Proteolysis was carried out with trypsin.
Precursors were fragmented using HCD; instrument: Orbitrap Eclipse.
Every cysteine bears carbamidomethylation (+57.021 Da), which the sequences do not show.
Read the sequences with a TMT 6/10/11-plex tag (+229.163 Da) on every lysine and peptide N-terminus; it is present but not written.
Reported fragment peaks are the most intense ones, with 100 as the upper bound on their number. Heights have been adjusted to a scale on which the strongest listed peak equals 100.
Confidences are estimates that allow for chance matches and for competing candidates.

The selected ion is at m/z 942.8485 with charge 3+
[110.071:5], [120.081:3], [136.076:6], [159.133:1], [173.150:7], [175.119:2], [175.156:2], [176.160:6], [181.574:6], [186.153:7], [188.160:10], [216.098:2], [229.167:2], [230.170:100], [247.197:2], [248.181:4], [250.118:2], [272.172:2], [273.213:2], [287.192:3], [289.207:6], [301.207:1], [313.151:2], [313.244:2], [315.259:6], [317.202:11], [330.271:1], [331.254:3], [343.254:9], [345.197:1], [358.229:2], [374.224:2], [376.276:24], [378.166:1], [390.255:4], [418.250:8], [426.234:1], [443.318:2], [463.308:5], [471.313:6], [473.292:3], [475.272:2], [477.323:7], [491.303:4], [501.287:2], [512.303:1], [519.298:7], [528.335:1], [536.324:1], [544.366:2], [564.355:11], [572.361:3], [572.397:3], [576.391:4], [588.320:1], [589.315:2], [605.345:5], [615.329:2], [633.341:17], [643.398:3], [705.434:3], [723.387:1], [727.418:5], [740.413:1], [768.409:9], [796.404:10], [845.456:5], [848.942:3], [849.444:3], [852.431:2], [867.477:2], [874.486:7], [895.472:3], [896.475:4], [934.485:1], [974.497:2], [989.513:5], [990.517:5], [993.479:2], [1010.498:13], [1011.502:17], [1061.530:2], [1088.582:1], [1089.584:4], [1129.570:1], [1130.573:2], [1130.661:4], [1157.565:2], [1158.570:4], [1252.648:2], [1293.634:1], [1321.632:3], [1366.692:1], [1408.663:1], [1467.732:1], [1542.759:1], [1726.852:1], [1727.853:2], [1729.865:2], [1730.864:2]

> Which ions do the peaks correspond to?
m/z 230.170: whole tag
m/z 376.276: y1
m/z 343.254: b1
m/z 315.259: a1
m/z 136.076: Imm-Y
m/z 471.313: b2
m/z 463.308: y2
m/z 845.456: b6
m/z 1130.661: y8
m/z 576.391: y3
m/z 705.434: y4
m/z 849.444: b11++ isotope
m/z 848.942: b11++
m/z 643.398: b4
m/z 572.361: b3
m/z 974.497: b7
m/z 1061.530: b8
m/z 443.318: a2
m/z 544.366: a3

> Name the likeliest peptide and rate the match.
LQTASDESYKDPTNIQ[+0.9840]LSK
P(correct): 0.95

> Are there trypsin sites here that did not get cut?
1 altogether: after K10.

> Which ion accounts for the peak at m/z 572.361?
m/z 572.361: b3, the first 3 residues (LQT), charge 1+.